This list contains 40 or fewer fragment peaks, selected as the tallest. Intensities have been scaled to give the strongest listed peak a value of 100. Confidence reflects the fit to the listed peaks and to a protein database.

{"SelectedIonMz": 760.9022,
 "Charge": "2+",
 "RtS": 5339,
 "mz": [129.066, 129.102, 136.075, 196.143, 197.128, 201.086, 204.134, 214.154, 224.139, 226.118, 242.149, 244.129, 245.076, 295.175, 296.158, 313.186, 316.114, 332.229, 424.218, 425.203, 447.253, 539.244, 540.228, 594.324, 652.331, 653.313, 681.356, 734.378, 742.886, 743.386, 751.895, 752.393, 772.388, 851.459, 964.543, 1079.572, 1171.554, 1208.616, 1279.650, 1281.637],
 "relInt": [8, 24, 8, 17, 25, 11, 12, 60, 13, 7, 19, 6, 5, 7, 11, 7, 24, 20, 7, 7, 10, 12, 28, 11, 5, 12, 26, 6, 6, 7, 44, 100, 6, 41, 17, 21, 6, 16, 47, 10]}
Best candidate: QIAEDIVASFDKGK
How sure: 99%
Other contenders: n/a
Mods: none
Monoisotopic mass: 1519.7882 Da
Precursor mass error: +1.1 ppm
Explained intensity: 87%
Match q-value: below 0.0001
From protein: Arginine--tRNA ligase (argS, A0ABN3ZG68)
Protein's organism: Bacillus atrophaeus
Labelled peaks: 129.102 (y1-H2O+); 201.086 (internal-AE); 204.134 (y2+); 214.154 (a2+); 224.139 (b2-H2O+); 242.149 (b2+); 244.129 (internal-DK); 245.076 (internal-ED); 295.175 (b3-H2O+); 296.158 (b3-NH3+); 313.186 (b3+); 316.114 (internal-AED); 332.229 (y3+); 424.218 (b4-H2O+); 425.203 (b4-NH3+); 447.253 (y4+); 539.244 (b5-H2O+); 540.228 (b5-NH3+); 594.324 (y5+); 652.331 (b6-H2O+); 653.313 (b6-NH3+); 681.356 (y6+); 734.378 (y7-H2O+); 751.895 (precursor-H2O++); 752.393 (y7+); 851.459 (y8+); 964.543 (y9+); 1079.572 (y10+); 1171.554 (b11-H2O+); 1208.616 (y11+); 1279.650 (y12+)

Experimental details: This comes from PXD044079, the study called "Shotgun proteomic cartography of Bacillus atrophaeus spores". The sample was taken from Bacillus atrophaeus ATCC 9372. Sample details: strain: ATCC 9372; material: spores; extract: SDS-PAGE single band, trypsin digest. Protease for the digest: trypsin. The instrument was Q Exactive HF.